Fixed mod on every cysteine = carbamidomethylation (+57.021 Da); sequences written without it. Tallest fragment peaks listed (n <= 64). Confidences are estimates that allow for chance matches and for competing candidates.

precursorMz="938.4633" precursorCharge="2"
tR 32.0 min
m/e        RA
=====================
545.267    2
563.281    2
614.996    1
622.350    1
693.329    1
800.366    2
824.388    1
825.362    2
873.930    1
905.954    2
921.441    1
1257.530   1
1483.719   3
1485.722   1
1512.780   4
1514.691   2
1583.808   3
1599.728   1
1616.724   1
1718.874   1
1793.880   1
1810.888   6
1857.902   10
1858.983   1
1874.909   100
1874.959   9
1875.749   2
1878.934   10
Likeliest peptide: EYAKAEAENFTFNTIK [fairly high]
Mods: none | Elemental formula: C85H126N20O28 | Precursor mass error: +3.7 ppm | Bond coverage: 6 of 15 | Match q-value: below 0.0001 | Protein match: Uncharacterized protein (D1632_13200, A0A3M7L9A7) | Taxon: Chryseobacterium nematophagum | Precursor neutral mass: 1874.912 Da
Ion assignments:
| m/z | ion |
|---|---|
| 545.27 | b5-H2O |
| 563.28 | b5 |
| 622.35 | y5 |
| 800.37 | b14-NH3 2+ |
| 873.93 | y15 2+ |
| 1512.78 | y13 |
| 1583.81 | y14 |
| 1599.73 | b14-NH3 |
| 1616.72 | b14 |

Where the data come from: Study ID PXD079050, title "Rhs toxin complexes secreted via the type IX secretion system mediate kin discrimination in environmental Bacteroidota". Organism(s): Chryseobacterium nematophagum. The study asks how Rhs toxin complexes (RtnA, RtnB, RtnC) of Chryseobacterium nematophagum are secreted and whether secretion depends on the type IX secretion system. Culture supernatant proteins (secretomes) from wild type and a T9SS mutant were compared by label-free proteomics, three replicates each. Recorded for this sample: material: culture supernatant (secreted proteins); genotype: wild type; time: overnight culture; extract: TCA precipitation. The digest was prepared with trypsin. Instrument = timsTOF HT.